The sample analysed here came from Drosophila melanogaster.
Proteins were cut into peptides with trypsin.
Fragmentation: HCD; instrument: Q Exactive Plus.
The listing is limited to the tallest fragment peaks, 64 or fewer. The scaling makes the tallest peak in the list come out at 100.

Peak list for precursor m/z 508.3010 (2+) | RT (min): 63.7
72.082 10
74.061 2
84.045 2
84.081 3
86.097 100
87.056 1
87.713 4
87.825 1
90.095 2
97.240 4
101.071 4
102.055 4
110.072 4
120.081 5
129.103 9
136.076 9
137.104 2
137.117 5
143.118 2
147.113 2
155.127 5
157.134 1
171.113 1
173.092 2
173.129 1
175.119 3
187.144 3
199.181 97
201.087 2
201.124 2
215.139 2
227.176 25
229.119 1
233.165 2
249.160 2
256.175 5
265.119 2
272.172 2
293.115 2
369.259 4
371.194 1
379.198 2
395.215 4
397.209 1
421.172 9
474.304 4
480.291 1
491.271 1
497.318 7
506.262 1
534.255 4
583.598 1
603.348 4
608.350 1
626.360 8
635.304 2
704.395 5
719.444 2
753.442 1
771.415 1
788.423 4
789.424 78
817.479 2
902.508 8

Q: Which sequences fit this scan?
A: LIYEQITK[Label:13C(6)15N(2)] (99%)

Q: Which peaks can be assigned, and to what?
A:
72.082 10 n/a
74.061 2 imm T
84.045 2 imm E-H2O
84.081 3 n/a
86.097 100 imm L/I
87.056 1 n/a
87.713 4 n/a
87.825 1 n/a
90.095 2 n/a
97.240 4 n/a
101.071 4 imm Q
102.055 4 imm E
110.072 4 n/a
120.081 5 n/a
129.103 9 n/a
136.076 9 imm Y
137.104 2 n/a
137.117 5 y1-H2O
143.118 2 n/a
147.113 2 n/a
155.127 5 y1
157.134 1 n/a
171.113 1 n/a
173.092 2 n/a
173.129 1 n/a
175.119 3 n/a
187.144 3 int. IT-CO
199.181 97 a2
201.087 2 n/a
201.124 2 n/a
215.139 2 int. IT
227.176 25 b2
229.119 1 n/a
233.165 2 n/a
249.160 2 y4++
256.175 5 y2
265.119 2 int. YE-CO
272.172 2 n/a
293.115 2 int. YE
369.259 4 y3
371.194 1 int. EQI
379.198 2 n/a
395.215 4 y6++
397.209 1 n/a
421.172 9 int. YEQ
474.304 4 n/a
480.291 1 y4-NH3
491.271 1 n/a
497.318 7 y4
506.262 1 n/a
534.255 4 int. IYEQ
583.598 1 n/a
603.348 4 n/a
608.350 1 y5-H2O
626.360 8 y5
635.304 2 n/a
704.395 5 n/a
719.444 2 n/a
753.442 1 n/a
771.415 1 y6-H2O
788.423 4 n/a
789.424 78 y6
817.479 2 n/a
902.508 8 y7

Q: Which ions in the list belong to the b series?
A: b2.

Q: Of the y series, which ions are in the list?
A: y1, y2, y3, y4, y5, y6 and y7.

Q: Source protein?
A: Vacuolar protein sorting-associated protein 45 (Vps45, Q9VHB5), residues 191 to 198.